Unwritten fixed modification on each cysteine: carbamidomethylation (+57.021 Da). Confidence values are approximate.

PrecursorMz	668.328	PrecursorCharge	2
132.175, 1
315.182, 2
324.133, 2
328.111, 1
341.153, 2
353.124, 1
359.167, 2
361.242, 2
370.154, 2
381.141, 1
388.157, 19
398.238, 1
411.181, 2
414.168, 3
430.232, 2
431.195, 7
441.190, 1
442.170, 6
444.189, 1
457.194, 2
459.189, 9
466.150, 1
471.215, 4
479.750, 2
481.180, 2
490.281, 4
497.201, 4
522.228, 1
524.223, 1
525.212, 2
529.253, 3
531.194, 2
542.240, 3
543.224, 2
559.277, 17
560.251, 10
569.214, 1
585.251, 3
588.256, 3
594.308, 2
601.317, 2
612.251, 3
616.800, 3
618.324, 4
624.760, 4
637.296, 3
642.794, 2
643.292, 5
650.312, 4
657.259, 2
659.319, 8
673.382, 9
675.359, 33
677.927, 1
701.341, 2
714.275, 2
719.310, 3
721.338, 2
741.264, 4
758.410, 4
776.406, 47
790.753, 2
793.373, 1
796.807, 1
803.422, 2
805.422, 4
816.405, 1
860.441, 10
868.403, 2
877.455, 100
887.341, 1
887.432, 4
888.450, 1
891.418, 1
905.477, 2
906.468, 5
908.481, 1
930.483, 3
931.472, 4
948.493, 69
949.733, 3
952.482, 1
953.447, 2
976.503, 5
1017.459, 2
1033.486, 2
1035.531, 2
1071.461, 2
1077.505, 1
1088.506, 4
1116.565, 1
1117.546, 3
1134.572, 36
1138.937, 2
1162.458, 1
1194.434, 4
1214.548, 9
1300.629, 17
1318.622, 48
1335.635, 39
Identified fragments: 361.242 -> y3 +LTK, 490.281 -> y4 +E, 675.359 -> y6 +GQ, 776.406 -> y7 +T, 877.455 -> y8 +T, 948.493 -> y9 +A, 1134.572 -> y10 +W, 388.157 -> b3 +SNW, 459.189 -> b4 +A, 560.251 -> b5 +T, 1088.506 -> b10, 601.317 -> y5-NH3, 758.410 -> y7-H2O, 860.441 -> y8-NH3, 430.232 -> y8-H2O(2+), 930.483 -> y9-H2O, 931.472 -> y9-NH3, 1116.565 -> y10-H2O, 1117.546 -> y10-NH3, 559.277 -> y10-NH3(2+), 370.154 -> b3-H2O, 441.190 -> b4-H2O, 442.170 -> b4-NH3, 542.240 -> b5-H2O, 543.224 -> b5-NH3, 643.292 -> b6-H2O, 1071.461 -> b10-NH3, 659.319 -> prec-H2O(2+), 1335.635 -> prec, 359.167 -> internal-WAT
Plausible peptides: {"SNWATTGQELTK": "firm, 99%"}
Modified residues: none; Calculated mass: 1334.6466 Da; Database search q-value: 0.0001; Protein's organism: Periconia digitata; Residues whose order the peaks leave open: S1-N2, G7-Q8, T11-K12

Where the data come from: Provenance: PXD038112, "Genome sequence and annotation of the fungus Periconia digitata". Taxonomy: Periconia digitata. Mycelium ground in liquid nitrogen, sequential Tris/NaCl/urea/guanidine extraction, reduction, alkylation, trypsin digestion, C18 cleanup; nanoUHPLC timsTOF Pro PASEF DDA, Aurora C18 column, 57 min gradient. Sample conditions: strain: Y3 (CNCM I-4278); material: mycelium. Peptides were produced with trypsin as the protease. Instrument of acquisition: timsTOF Pro.